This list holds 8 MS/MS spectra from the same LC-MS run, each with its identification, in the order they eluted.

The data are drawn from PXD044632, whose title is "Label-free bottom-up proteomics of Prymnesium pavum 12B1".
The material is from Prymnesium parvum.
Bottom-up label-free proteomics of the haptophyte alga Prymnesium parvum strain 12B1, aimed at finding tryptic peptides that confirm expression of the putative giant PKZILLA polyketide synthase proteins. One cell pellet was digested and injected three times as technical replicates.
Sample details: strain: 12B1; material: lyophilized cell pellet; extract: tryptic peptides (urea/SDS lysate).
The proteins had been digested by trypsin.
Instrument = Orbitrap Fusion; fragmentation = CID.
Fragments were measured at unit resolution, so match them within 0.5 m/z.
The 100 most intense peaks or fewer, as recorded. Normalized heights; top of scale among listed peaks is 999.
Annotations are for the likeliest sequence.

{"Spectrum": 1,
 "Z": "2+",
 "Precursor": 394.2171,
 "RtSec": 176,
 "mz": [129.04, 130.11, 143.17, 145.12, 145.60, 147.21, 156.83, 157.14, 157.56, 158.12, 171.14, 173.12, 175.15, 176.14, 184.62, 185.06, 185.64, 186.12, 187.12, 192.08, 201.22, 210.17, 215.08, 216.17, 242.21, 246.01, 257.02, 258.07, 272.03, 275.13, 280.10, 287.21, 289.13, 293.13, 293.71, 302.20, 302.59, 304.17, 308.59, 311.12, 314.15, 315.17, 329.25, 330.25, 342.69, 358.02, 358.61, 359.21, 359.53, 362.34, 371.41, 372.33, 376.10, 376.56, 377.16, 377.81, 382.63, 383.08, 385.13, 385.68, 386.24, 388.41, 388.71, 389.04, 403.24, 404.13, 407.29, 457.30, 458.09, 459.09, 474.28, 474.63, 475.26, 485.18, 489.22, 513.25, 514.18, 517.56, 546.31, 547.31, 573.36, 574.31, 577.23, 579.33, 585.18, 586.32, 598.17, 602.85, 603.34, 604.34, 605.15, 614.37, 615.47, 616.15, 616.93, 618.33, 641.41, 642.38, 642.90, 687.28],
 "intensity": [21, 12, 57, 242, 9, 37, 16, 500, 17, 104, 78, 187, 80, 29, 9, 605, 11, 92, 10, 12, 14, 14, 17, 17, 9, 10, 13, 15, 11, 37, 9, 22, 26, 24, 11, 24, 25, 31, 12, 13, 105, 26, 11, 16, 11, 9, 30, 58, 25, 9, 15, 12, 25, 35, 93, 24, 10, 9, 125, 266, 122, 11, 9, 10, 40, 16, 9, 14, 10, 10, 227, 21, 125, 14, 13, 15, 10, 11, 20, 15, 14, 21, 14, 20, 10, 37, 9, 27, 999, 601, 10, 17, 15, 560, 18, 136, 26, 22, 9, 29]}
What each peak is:
  147.21 y1
  275.13 y2
  403.24 y3
  474.28 y4
  603.34 y5
  302.20 y5²⁺
  185.06 b2
  314.15 b3
  641.41 b6
  129.04 y1-H2O
  586.32 y5-NH3
  157.14 a2
Shortlist:
1) ALEAQQK	near certain
Mass error: -5.0 ppm

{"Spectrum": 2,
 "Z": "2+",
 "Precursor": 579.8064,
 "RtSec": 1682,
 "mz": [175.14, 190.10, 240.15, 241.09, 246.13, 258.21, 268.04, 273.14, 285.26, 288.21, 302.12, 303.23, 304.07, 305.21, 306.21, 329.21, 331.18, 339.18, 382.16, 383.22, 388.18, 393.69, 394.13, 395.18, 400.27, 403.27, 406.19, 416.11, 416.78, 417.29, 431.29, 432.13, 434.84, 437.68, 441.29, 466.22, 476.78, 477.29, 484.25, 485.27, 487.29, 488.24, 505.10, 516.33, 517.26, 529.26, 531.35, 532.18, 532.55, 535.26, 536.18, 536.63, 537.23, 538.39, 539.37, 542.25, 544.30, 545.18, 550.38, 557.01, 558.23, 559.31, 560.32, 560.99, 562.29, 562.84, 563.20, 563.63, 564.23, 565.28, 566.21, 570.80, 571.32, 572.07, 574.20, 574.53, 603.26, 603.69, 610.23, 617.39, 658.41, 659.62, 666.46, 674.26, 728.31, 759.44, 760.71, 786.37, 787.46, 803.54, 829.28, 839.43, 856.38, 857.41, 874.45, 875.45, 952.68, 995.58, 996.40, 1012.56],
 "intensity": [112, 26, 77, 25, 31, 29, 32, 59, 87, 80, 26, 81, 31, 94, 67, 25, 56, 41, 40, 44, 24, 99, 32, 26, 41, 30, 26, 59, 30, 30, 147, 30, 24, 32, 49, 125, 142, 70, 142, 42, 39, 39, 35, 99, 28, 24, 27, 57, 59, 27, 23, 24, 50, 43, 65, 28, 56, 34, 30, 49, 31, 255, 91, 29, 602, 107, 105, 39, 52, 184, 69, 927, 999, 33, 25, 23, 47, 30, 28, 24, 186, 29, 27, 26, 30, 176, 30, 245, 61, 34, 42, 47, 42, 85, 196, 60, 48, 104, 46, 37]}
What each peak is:
  246.13 y2
  303.23 y3
  431.29 y4
  559.31 y5
  658.41 y6
  759.44 y7
  874.45 y8
  400.27 b4
  728.31 b7
  857.41 y8-NH3
  382.16 b4-H2O
  383.22 b4-NH3
  484.25 b5-NH3
  839.43 b8-NH3
  995.58 b10-NH3
  285.26 b3 or y3-H2O
  570.80 precursor-H2O²⁺
  432.13 y4 iso1
  485.27 b5-NH3 iso1
  560.32 y5 iso1
  875.45 y8 iso1
  996.40 b10-NH3 iso1
Shortlist:
1) QGVDTVQQGVK	near certain
Mass error: -5.0 ppm

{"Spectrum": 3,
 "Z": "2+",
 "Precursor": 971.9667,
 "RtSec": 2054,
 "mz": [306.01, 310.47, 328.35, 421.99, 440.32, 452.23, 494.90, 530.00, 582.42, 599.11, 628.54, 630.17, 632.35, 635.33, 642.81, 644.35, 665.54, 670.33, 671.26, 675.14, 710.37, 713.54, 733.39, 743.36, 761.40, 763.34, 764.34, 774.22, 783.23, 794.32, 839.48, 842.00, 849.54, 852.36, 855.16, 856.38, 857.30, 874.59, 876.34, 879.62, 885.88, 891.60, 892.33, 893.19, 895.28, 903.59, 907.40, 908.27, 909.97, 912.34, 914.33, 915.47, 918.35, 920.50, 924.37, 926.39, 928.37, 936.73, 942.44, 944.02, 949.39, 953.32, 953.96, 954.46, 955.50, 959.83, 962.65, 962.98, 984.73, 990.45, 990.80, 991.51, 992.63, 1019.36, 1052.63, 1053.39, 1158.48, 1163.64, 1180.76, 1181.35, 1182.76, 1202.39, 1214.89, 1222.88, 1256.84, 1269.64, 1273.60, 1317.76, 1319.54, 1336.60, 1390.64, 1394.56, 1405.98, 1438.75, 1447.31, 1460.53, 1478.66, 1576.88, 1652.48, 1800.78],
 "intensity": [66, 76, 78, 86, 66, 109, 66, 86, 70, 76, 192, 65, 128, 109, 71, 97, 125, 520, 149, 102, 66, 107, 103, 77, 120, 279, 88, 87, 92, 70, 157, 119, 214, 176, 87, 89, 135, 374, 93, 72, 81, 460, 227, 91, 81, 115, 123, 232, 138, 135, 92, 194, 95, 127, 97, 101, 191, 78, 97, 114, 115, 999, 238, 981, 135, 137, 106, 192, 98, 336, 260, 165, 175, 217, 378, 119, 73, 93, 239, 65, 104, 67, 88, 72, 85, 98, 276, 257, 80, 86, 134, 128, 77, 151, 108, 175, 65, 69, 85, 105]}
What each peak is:
  599.11 y5
  670.33 y6
  856.38 y8
  953.32 y9
  1052.63 y10
  1180.76 y11
  1317.76 y12
  794.32 y15²⁺
  763.34 b7
  891.60 b8
  990.45 b9
  1158.48 b11
  1273.60 b12
  839.48 y8-NH3
  1163.64 y11-NH3
  874.59 b8-NH3
  328.35 a3
  962.98 precursor-H2O²⁺
  671.26 y6 iso1
  764.34 b7 iso1
Shortlist:
1) VQQQAAHQVPADASSYSR	near certain
Mass error: -5.4 ppm

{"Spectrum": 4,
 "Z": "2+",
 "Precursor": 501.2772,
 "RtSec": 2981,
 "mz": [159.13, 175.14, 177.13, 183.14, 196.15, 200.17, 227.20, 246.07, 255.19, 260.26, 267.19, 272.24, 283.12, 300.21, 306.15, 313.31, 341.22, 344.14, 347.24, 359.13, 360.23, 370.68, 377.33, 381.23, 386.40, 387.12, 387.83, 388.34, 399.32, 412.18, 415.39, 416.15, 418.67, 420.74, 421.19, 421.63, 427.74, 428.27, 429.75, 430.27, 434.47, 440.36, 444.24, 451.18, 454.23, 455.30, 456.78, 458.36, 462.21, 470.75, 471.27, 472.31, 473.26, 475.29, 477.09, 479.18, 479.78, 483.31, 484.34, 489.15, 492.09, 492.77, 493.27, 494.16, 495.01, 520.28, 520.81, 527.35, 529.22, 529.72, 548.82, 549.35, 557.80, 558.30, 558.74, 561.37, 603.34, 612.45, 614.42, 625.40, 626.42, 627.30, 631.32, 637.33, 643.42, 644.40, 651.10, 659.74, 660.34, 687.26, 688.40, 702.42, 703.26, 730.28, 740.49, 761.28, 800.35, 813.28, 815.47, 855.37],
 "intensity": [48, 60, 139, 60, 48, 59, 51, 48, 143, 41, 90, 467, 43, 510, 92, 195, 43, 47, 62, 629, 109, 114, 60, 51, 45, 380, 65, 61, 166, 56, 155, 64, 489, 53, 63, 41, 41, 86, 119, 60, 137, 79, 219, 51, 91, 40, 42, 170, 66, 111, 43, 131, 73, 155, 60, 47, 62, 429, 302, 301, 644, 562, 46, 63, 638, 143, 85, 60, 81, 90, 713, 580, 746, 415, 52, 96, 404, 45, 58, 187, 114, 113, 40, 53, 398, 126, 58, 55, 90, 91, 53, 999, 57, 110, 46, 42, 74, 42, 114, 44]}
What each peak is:
  175.14 y1
  347.24 y3
  475.29 y4
  603.34 y5
  702.42 y6
  815.47 y7
  300.21 b2
  399.32 b3
  527.35 b4
  381.23 b3-H2O
  637.33 b5-H2O
  272.24 a2
  492.09 precursor-H2O²⁺
  703.26 y6 iso1
Shortlist:
1) WLVQQTAR	near certain
Mass error: -5.6 ppm

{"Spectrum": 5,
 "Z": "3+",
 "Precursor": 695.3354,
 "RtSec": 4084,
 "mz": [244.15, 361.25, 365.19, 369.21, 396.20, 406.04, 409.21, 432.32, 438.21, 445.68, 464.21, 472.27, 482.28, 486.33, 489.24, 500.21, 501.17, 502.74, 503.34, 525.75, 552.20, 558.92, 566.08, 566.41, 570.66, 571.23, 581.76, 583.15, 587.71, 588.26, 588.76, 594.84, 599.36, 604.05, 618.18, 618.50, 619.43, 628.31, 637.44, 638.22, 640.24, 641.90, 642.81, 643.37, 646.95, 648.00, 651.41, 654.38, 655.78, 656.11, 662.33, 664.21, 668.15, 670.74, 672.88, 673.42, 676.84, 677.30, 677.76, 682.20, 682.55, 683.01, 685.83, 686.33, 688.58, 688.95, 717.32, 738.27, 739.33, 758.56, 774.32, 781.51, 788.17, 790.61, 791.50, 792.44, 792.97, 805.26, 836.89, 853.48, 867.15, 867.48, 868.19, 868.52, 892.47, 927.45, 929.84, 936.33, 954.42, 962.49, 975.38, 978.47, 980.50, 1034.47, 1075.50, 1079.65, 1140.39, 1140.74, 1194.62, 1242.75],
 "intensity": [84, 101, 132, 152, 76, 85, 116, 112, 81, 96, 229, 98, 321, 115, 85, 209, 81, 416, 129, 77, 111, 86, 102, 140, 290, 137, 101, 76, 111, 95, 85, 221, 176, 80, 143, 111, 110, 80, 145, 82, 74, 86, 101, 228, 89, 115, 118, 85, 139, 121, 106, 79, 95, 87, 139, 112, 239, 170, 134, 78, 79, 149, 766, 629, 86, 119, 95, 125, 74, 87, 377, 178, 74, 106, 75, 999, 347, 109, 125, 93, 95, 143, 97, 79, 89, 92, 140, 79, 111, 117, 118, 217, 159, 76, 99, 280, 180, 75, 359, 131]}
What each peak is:
  244.15 y2
  489.24 y4
  618.18 y5
  717.32 y6
  774.32 y7
  1034.47 y9
  1194.62 y10
  836.89 y15²⁺
  929.84 y17²⁺
  978.47 y18²⁺
  654.38 b7
  396.20 b8²⁺
  445.68 b9²⁺
  525.75 b10²⁺
  599.36 b11²⁺
  655.78 b12²⁺
Shortlist:
1) KPADGANHVC(+57.02)FLGVENMPK	near certain
Mass error: -6.5 ppm

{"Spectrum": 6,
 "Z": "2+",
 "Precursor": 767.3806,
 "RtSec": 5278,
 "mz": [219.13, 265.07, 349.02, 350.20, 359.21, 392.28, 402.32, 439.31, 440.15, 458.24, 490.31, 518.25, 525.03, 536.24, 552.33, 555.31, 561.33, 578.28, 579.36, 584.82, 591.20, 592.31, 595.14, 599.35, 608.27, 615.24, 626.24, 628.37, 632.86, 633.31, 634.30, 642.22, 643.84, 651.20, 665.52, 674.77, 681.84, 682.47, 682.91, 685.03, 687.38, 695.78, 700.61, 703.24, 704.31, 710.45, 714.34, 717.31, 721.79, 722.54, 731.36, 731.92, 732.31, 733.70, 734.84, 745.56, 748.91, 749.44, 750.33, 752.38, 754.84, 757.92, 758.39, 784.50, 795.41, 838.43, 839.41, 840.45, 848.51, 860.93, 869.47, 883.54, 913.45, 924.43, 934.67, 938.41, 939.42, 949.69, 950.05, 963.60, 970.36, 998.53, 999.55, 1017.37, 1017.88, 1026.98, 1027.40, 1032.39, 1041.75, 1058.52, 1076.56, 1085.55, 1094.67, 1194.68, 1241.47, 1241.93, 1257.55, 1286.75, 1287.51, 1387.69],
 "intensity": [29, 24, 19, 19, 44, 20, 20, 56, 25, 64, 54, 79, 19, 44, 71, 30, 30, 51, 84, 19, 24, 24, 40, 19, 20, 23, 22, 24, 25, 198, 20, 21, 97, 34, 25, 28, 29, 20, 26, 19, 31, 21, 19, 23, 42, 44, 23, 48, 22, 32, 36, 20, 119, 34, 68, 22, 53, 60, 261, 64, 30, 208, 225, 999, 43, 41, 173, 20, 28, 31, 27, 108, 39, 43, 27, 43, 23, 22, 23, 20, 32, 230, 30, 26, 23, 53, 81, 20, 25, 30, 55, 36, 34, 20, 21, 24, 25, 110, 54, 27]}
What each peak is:
  458.24 y4
  687.38 y6
  784.50 y7
  883.54 y8
  998.53 y9
  536.24 b4
  651.20 b5
  750.33 b6
  1076.56 b9
  518.25 b4-H2O
  633.31 b5-H2O
  732.31 b6-H2O
  1058.52 b9-H2O
  1257.55 b11-NH3
  265.07 a2
  758.39 precursor-H2O²⁺
  634.30 b5-H2O iso1
  999.55 y9 iso1
Shortlist:
1) EYGWDVPQTPTLK	near certain
Mass error: -2.9 ppm

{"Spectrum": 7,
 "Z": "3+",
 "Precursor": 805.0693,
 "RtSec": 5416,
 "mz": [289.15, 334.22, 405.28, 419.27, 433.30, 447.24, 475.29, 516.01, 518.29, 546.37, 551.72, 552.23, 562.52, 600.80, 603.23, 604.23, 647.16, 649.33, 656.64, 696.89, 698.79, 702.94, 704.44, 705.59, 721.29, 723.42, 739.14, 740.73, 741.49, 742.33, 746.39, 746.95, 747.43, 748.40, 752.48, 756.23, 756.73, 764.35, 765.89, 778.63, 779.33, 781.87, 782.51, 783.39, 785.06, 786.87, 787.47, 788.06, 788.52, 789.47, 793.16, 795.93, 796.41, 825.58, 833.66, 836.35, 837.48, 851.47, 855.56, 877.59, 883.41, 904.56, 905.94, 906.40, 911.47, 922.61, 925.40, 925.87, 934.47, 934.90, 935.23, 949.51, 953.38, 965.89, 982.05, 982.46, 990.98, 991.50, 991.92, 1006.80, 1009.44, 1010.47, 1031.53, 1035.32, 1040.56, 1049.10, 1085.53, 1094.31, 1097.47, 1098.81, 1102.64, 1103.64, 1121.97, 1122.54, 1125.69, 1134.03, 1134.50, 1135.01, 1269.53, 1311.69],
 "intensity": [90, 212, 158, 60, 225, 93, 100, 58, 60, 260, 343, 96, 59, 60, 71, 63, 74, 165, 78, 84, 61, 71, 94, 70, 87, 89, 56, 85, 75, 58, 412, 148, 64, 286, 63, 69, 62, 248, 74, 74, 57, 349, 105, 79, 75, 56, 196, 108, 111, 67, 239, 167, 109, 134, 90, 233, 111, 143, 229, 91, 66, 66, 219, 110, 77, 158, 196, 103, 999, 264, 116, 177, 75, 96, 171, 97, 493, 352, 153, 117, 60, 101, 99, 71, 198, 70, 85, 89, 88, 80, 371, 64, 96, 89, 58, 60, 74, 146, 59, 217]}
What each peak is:
  883.41 y8
  600.80 y11²⁺
  649.33 y12²⁺
  746.39 y14²⁺
  781.87 y15²⁺
  855.56 y16²⁺
  905.94 y17²⁺
  934.47 y18²⁺
  990.98 y19²⁺
  1040.56 y20²⁺
  1121.97 y21²⁺
  334.22 b3
  433.30 b4
  546.37 b5
  603.23 b6
  704.44 b7
  851.47 b8
  922.61 b9
  765.89 b15²⁺
  911.47 b18²⁺
  1134.03 b22²⁺
  904.56 b9-H2O
Shortlist:
1) VAYVIGTFAGHPAVM(+15.99)GSM(+15.99)NAFLK	near certain
Mass error: -4.5 ppm

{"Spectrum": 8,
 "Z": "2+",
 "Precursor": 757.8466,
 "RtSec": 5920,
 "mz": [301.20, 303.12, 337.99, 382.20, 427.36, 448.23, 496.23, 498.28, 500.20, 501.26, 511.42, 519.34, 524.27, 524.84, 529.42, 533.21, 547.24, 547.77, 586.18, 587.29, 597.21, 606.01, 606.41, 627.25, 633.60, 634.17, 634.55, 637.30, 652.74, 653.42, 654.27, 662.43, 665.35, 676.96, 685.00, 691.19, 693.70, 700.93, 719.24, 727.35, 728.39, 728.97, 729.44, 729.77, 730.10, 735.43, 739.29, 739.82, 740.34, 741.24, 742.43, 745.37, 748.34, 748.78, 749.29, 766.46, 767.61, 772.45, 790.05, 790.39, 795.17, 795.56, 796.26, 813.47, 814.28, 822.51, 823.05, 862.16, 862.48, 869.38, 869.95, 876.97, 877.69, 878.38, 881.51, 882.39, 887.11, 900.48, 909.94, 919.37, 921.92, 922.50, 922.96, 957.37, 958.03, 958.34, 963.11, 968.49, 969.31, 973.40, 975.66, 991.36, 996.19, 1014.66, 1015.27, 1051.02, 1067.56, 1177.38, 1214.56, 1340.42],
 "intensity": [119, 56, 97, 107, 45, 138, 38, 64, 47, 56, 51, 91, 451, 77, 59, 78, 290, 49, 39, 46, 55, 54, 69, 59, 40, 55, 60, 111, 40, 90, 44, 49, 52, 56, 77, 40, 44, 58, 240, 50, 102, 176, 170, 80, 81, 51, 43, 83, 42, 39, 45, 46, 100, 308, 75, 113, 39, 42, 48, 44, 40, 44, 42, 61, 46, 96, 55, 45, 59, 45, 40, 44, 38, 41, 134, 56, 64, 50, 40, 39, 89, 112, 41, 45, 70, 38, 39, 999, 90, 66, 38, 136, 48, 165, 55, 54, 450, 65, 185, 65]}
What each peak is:
  524.27 y3
  637.30 y4
  766.46 y5
  881.51 y6
  968.49 y7
  1067.56 y8
  1214.56 y9
  729.44 y12²⁺
  301.20 b4
  448.23 b5
  547.24 b6
  878.38 b9
  991.36 b10
  973.40 b10-H2O
  748.78 precursor-H2O²⁺
  767.61 y5 iso1
  882.39 y6 iso1
  969.31 y7 iso1
Shortlist:
1) GAGDFVSDEIWYR	near certain
Mass error: -3.4 ppm